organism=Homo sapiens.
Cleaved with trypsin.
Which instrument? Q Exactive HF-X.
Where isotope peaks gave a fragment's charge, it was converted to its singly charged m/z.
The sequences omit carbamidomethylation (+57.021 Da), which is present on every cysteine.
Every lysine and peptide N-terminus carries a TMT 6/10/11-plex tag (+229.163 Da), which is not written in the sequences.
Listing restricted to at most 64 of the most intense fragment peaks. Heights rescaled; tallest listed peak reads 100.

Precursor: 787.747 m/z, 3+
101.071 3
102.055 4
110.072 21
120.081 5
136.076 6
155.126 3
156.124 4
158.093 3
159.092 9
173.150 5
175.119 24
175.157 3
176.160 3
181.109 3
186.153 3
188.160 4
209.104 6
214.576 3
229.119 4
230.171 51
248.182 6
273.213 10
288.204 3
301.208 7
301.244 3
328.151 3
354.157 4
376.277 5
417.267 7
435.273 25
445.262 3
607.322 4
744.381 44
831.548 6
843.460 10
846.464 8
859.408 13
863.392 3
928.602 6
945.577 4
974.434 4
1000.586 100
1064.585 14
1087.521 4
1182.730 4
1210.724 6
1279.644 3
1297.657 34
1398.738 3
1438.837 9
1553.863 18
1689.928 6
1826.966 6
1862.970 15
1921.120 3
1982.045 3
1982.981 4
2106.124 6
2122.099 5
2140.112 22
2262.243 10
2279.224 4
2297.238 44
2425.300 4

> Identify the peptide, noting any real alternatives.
{"AGSM(+15.99)KDPLLDDHGDFIR": 0.99}

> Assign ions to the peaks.
110.07,H immonium
120.08,F immonium
158.09,y1-NH3
175.12,y1
230.17,intact tag
273.21,a1
288.20,y2
301.21,b1
417.27,a3
435.27,y3
445.26,b3
607.32,y5
744.38,y6
859.41,y7
974.43,y8
1000.59,b6-CH4SO
1064.59,b6
1087.52,y9
1210.72,b8-CH4SO
1279.64,y11-H2O
1297.66,y11
1438.84,b10-CH4SO
1553.86,b11-CH4SO
1862.97,b14-CH4SO

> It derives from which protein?
Unconventional myosin-VI (MYO6, Q9UM54), residues 303 to 319.

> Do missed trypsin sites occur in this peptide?
1 (after K5).